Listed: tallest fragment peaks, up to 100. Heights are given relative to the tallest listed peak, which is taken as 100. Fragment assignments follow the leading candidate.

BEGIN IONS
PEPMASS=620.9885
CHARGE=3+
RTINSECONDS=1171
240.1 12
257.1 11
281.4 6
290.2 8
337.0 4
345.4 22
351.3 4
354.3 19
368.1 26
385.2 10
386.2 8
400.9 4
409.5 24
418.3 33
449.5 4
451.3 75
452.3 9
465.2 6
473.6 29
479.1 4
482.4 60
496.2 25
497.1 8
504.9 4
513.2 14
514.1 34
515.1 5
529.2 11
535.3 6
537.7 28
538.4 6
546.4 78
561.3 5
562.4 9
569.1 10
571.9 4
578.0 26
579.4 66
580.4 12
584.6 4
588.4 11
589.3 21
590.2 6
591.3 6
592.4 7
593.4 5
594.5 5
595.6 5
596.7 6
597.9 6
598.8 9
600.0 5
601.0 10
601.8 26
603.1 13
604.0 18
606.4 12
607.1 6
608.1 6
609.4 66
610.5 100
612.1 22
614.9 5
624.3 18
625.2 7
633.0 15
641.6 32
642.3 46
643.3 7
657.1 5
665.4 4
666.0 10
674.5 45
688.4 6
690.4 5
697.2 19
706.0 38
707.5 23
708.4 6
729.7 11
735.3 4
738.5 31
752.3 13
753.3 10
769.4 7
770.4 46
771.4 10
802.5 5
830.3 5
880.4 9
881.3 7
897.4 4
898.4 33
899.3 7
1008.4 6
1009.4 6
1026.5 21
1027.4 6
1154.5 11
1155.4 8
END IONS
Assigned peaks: 451.3 is y1 | 579.4 is y2 | 290.2 is y2^2 | 707.5 is y3 | 354.3 is y3^2 | 418.3 is y4^2 | 482.4 is y5^2 | 546.4 is y6^2 | 610.5 is y7^2 | 674.5 is y8^2 | 738.5 is y9^2 | 802.5 is y10^2 | 642.3 is b5 | 770.4 is b6 | 898.4 is b7 | 1026.5 is b8 | 1154.5 is b9 | 578.0 is b9^2 | 641.6 is b10^2 | 706.0 is b11^2 | 562.4 is y2-NH3 | 690.4 is y3-NH3 | 240.1 is b2-H2O | 368.1 is b3-H2O | 496.2 is b4-H2O | 624.3 is b5-H2O | 752.3 is b6-H2O | 880.4 is b7-H2O | 633.0 is b10-H2O^2 | 514.1 is b8^2 or b4 | 452.3 is y1+i | 497.1 is b4-H2O+i | 580.4 is y2+i | 625.2 is b5-H2O+i | 643.3 is b5+i | 708.4 is y3+i | 771.4 is b6+i | 899.3 is b7+i | 1027.4 is b8+i | 1155.4 is b9+i
Sequence: EQQQQQQQQQQK[+304.2071] 99%
Mods: a TMTpro tag on K12; Calculated monoisotopic mass: 1859.9410 Da; Mass error: +1.4 ppm; Bond coverage: 10 of 11; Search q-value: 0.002; Precursor neutral mass: 1859.944 Da

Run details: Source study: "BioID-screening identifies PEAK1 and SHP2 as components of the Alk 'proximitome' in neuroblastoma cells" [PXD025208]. The sample material stems from Homo sapiens. Sample conditions: strain: neuroblastoma cell line expressing inducible ALK-BirA*; material: cells; extract: streptavidin pull-down of biotinylated proteins. For digestion, trypsin was used. Instrument and fragmentation method: Orbitrap Fusion Lumos, CID. Fragment tolerance: 0.5 m/z.